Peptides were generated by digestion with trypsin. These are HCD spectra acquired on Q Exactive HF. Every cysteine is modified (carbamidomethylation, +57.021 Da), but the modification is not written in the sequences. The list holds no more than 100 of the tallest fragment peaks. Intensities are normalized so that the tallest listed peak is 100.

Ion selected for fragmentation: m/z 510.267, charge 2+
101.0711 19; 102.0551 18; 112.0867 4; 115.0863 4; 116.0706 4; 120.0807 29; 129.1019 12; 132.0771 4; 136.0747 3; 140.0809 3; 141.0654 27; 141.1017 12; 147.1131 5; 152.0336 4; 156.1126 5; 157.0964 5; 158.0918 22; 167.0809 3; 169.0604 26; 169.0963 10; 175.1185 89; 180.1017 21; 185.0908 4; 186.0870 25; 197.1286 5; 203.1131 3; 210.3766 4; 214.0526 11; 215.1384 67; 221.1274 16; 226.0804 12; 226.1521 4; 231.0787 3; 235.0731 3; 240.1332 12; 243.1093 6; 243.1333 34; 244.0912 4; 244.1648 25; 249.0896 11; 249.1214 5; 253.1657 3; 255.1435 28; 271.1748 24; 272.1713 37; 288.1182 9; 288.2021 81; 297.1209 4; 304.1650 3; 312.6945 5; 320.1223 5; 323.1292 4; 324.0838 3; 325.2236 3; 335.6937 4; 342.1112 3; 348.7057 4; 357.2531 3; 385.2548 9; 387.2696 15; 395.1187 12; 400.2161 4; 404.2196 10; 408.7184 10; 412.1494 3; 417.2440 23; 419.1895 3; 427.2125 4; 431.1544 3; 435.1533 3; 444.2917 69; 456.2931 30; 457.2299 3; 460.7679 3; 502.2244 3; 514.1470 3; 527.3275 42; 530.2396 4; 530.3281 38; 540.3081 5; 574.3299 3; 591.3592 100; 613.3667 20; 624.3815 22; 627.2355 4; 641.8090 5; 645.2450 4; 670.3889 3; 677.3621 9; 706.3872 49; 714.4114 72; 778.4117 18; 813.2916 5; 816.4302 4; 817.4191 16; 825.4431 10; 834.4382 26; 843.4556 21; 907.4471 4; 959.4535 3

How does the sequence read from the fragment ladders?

The precursor appears at m/z 510.267 with charge 2+; its neutral mass is 1018.519 Da.

Starting from water plus a proton (19.018), the y series reads from the C-terminus:
y1 175.1185: +156.1007 = R
y2 288.2021: +113.0836 = L/I
y3 387.2696: +99.0675 = V
y4 444.2917: +57.0221 = G
y5 591.3592: +147.0675 = F
y6 706.3872: +115.0280 = D
y7 834.4382: +128.0510 = Q
Mass difference, last y ion to MH+: 185.09 = a mass that would fit A + N, or G + Q

So far the sequence reads [gap 185.09]QDFGVLR, with masses in place of the unread parts. L stands for leucine or isoleucine, which have the same mass.

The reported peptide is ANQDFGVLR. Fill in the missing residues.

AN weighs 185.080, for the gap of 185.09.
The whole peptide comes to 1018.520 Da, against 1018.519 measured.

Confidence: 99%
Explained peaks: 175.1185 is y_1, 288.2021 is y_2, 387.2696 is y_3, 444.2917 is y_4, 591.3592 is y_5, 706.3872 is y_6, 834.4382 is y_7, 186.0870 is b_2, 271.1748 is y_2-NH3, 574.3299 is y_5-NH3, 816.4302 is y_7-H2O, 817.4191 is y_7-NH3, 408.7184 is y_7-H2O++, 169.0604 is b_2-NH3, 297.1209 is b_3-NH3, 412.1494 is b_4-NH3, 158.0918 is a_2, 304.1650 is int(FGV), 320.1223 is int(DFG), 419.1895 is int(DFGV), 101.0711 is imm Q, 112.0867 is imm R-NH3, 120.0807 is imm F
Probable second peptide in the scan: LETM[+15.9949]IEIR (2+), giving 243.1333 is b_2, 417.2440 is y_3, 530.3281 is y_4, 677.3621 is y_5, 778.4117 is y_6, 907.4471 is y_7